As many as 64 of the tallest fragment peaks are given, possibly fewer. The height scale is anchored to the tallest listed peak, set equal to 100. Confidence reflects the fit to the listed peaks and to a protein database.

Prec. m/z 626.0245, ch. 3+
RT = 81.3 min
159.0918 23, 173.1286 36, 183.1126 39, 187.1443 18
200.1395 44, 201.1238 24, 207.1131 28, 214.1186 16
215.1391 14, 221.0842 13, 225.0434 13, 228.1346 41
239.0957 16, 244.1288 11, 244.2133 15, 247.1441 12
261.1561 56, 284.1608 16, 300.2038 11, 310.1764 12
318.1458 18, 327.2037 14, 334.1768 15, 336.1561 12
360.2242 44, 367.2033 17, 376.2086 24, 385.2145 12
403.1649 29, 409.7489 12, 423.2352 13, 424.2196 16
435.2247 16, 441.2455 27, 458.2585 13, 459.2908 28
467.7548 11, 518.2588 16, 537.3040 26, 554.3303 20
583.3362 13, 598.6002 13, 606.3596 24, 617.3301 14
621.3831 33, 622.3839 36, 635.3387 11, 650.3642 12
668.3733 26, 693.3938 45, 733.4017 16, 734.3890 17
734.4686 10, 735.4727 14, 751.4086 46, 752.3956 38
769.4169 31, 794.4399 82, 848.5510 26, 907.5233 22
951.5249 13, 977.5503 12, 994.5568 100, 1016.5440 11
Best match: QVVNLNTISLTSFVVNK (0.99)
Modified residues: none
Calculated mass: 1875.0466 Da
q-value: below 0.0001
Observed mass: 1875.052 Da
Stretches of unproven order: N16-K17
Fragment annotation: 173.1286 -> internal-IS-CO, 183.1126 -> internal-IS-H2O, 187.1443 -> internal-TI-CO, 200.1395 -> a2, 201.1238 -> internal-IS, 214.1186 -> internal-VN, 215.1391 -> internal-TI, 228.1346 -> b2, 244.1288 -> y2-NH3, 247.1441 -> internal-FV, 261.1561 -> y2, 310.1764 -> b3-NH3, 318.1458 -> internal-TSF-H2O, 327.2037 -> b3, 334.1768 -> internal-SFV, 336.1561 -> internal-TSF, 360.2242 -> y3, 423.2352 -> b4-H2O, 424.2196 -> b4-NH3, 435.2247 -> internal-TSFV, 441.2455 -> b4, 459.2908 -> y4, 537.3040 -> b5-NH3, 554.3303 -> b5, 583.3362 -> y16³⁺, 606.3596 -> y5, 650.3642 -> b6-H2O, 668.3733 -> b6, 693.3938 -> y6, 751.4086 -> b7-H2O, 752.3956 -> b7-NH3, 769.4169 -> b7, 794.4399 -> y7, 907.5233 -> y8, 951.5249 -> b9-H2O, 994.5568 -> y9

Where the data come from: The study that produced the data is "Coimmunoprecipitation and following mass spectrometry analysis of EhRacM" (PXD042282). Sample: Entamoeba histolytica HM-1:IMSS. The sample: strain: HM-1:IMSS; material: trophozoites; genotype: HA-EhRacM overexpression; treatment: DSP crosslinking; medium: BIS medium; extract: anti-HA co-immunoprecipitation eluate. The digest was prepared with trypsin. Which instrument? Orbitrap Fusion Lumos.